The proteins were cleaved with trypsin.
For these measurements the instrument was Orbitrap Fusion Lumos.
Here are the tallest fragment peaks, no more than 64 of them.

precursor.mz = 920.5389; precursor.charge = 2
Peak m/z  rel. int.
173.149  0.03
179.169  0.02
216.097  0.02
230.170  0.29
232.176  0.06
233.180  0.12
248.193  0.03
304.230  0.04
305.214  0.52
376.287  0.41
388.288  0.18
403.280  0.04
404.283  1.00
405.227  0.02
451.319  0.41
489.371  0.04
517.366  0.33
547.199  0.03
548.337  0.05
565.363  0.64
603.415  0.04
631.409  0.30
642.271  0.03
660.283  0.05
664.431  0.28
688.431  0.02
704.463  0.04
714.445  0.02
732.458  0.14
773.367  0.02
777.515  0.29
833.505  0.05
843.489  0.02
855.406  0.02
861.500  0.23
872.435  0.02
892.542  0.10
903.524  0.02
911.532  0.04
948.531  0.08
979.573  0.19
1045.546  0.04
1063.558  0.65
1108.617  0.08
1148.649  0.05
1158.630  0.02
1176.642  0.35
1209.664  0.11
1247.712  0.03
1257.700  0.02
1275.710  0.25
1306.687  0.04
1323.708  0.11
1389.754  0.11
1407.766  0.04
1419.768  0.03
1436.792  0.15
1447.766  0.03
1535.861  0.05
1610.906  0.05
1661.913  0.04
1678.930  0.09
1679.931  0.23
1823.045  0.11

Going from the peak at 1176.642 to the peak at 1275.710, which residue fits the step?
The match is valine (V): gap 99.068, residue mass 99.068.

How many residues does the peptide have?
The peptide is 11 residues long.

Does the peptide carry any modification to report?
Yes. Modification(s): a TMTpro tag on the N-terminus and a TMTpro tag on K11.

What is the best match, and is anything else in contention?
1. (tmtpro)-VLNTESDLVNK(tmtpro), 0.99

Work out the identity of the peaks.
451.319	y1
565.363	y2
664.431	y3
777.515	y4
892.542	y5
979.573	y6
1108.617	y7
1209.664	y8
1323.708	y9
1436.792	y10
404.283	b1
517.366	b2
631.409	b3
732.458	b4
861.500	b5
948.531	b6
1063.558	b7
1176.642	b8
1275.710	b9
1389.754	b10
548.337	y2-NH3
1306.687	y9-NH3
1419.768	y10-NH3
714.445	b4-H2O
843.489	b5-H2O
1045.546	b7-H2O
1158.630	b8-H2O
1257.700	b9-H2O
376.287	a1
489.371	a2
603.415	a3
704.463	a4
833.505	a5
1148.649	a8
1247.712	a9
911.532	precursor-H2O++
216.097	int. NT
305.214	cleaved tag

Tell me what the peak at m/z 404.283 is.
m/z 404.283 corresponds to b1, i.e. the first residue (V), charge 1+.

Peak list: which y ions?
y1, y2, y3, y4, y5, y6, y7, y8, y9 and y10.

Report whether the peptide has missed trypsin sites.
No missed sites.